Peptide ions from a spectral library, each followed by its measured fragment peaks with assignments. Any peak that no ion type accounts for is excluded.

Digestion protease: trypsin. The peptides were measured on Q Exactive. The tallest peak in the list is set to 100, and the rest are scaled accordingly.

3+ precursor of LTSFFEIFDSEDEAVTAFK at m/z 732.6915
120.08 100 F immonium
187.15 64 a2+
215.14 77 b2+
225.12 48 y4-NH3++
284.17 80 b3-H2O+
365.22 40 y3+
376.20 46 internal-IFD
466.27 56 y4+
565.34 37 y5+
636.38 46 y6+
725.35 48 b6+
765.42 69 y7+
1096.52 33 y10+
1211.55 48 y11+
How sure: 99%